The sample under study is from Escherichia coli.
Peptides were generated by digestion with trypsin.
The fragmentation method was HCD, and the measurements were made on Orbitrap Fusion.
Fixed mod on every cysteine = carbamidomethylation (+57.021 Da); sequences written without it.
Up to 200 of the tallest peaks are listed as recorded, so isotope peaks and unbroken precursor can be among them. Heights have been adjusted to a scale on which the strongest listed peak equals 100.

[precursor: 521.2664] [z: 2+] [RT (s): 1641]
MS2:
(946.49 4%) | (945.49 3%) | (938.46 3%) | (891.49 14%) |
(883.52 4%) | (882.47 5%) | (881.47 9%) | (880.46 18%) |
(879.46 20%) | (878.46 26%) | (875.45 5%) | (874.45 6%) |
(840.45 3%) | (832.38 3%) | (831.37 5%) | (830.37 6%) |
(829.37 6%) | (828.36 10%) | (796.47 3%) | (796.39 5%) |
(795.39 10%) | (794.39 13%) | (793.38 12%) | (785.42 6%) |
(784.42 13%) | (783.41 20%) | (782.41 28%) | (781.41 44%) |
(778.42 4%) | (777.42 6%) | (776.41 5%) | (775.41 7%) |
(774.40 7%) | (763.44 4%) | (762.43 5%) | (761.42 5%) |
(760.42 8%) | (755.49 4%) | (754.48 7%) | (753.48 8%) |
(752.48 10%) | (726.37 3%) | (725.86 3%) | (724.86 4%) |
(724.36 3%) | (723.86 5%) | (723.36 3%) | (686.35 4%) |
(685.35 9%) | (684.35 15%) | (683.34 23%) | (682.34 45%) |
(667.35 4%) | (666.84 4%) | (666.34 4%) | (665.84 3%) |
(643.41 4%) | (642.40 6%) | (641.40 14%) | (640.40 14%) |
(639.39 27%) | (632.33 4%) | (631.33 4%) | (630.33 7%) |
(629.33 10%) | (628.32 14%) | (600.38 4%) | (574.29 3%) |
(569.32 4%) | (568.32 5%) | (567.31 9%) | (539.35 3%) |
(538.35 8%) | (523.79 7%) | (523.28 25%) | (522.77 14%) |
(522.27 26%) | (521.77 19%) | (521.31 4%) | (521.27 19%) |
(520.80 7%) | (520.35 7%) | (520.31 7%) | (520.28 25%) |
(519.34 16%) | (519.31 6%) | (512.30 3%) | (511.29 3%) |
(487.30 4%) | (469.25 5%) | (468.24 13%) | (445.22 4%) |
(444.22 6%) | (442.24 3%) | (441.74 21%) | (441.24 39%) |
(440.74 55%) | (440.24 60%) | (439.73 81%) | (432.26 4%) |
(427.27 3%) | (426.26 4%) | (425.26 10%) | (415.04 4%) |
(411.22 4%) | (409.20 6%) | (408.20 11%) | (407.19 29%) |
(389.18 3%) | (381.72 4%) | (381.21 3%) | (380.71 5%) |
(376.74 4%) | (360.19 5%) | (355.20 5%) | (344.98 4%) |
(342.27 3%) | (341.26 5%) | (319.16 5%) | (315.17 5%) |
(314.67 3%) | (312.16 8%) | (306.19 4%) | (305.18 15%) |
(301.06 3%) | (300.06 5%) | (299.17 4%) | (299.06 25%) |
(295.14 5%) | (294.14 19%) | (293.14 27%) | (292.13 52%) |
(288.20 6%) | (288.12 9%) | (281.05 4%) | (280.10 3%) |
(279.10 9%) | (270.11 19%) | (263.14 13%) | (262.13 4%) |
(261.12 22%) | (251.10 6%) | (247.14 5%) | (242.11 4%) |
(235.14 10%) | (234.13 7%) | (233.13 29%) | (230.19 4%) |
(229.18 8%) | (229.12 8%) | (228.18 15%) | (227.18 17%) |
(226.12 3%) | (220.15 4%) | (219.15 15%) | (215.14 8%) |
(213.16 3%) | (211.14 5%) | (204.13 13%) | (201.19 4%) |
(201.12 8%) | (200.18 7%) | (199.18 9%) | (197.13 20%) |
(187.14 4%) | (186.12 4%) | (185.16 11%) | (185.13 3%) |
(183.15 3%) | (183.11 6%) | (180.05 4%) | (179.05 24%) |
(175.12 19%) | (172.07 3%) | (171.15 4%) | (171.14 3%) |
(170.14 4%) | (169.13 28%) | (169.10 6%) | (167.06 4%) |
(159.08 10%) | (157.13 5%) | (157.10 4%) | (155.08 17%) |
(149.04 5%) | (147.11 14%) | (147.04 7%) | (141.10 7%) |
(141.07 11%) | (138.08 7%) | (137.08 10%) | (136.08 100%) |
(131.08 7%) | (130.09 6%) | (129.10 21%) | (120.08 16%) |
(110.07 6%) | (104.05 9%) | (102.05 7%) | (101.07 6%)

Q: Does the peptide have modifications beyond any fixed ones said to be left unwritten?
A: No modification to report.

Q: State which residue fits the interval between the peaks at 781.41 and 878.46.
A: For a gap of 97.05, the match is proline (P), with residue mass 97.05.

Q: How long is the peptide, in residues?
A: Peptide length = 9 residues.

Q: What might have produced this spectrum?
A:
1. YPVDVYTGK 99%

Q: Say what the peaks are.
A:
y1-18	129.10
y1-17	130.09
Imm-Y	136.08
Imm-Y iso1	137.08
y1	147.11
y2-18	186.12
y2	204.13
a2	233.13
a2 iso1	234.13
b2	261.12
b2 iso1	262.13
y3	305.18
y3 iso1	306.19
internal PVD	312.16
b3	360.19
internal PVDV	411.22
y8(2+)	439.73
y8(2+) iso1	440.24
y8(2+) iso2	440.74
y8(2+) iso3	441.24
y4	468.24
y4 iso1	469.25
y5	567.31
y5 iso1	568.32
b5	574.29
y6	682.34
y6 iso1	683.34
y6 iso2	684.35
y6 iso3	685.35
y7	781.41
y7 iso1	782.41
y7 iso2	783.41
y7 iso3	784.42
y8	878.46
y8 iso1	879.46
y8 iso2	880.46
y8 iso3	881.47

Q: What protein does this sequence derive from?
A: Protein YiiM (yiiM, P32157), residues 3 to 11.

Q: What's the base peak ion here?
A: The peak at m/z 136.08 is assigned to Imm-Y, which represents the immonium ion of tyrosine.

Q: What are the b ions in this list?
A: b2, b3 and b5.

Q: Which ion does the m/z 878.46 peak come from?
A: Ion y8 is the peak at m/z 878.46: the last 8 residues (PVDVYTGK), charge 1+.